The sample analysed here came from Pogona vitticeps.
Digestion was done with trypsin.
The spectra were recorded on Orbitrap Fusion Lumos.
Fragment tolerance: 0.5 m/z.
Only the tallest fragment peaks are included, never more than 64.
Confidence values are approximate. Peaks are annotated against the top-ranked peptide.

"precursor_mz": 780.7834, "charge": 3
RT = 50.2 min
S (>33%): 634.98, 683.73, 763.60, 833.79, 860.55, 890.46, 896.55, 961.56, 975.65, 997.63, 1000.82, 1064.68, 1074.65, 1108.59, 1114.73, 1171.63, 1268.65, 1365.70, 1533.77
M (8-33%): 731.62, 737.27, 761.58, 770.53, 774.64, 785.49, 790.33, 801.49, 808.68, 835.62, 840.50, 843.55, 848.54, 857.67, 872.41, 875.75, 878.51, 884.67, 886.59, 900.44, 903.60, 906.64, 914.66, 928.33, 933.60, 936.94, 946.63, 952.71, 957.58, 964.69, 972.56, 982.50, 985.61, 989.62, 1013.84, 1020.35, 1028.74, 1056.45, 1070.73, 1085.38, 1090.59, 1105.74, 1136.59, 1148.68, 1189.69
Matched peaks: 634.98 y12++; 683.73 y13++; 872.41 y8-H2O; 886.59 b8-H2O; 890.46 y8; 957.58 b9-H2O; 961.56 y9; 975.65 b9; 1000.82 y19++; 1064.68 y20++; 1074.65 y10; 1171.63 y11; 1268.65 y12; 1365.70 y13; 1533.77 y15
Shortlist:
- LVKPQKLPAPPPLAEEEGLASR (strong, 90%)
Modifications: none; Theoretical neutral mass: 2339.3213 Da; Mass error: +3.0 ppm; Bond coverage: 9 of 21; From protein: Ankyrin-1 isoform X1 (ANK1, A0A6J0SM25); Organism: Pogona vitticeps